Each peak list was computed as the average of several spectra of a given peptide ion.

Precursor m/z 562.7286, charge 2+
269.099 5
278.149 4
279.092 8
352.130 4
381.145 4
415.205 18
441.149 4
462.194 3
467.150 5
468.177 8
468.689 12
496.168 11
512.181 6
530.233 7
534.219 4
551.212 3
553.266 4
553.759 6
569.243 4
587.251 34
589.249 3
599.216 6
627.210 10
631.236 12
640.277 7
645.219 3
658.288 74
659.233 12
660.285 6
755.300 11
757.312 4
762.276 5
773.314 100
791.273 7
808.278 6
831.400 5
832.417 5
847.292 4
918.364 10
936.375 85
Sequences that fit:
1. GMYDAGDHMK	0.99
Monoisotopic mass: 1123.4427 Da; Explained intensity: 75%; Stretches of unproven order: G1-M2, M9-K10
Identified fragments: HM internal at 269.099; y2 at 278.149; YD internal at 279.092; b3 at 352.130; AGDH internal at 381.145; y3 at 415.205; GDHM internal at 441.149; b4 at 467.150; y8^2 at 468.689; y4 at 530.233; y5-H2O at 569.243; y5 at 587.251; y6-H2O at 640.277; y6 at 658.288; y7-H2O at 755.300; y7 at 773.314; b8 at 847.292; y8-H2O at 918.364; y8 at 936.375

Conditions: The biological source of the sample is Zea mays. Fragmented using CID.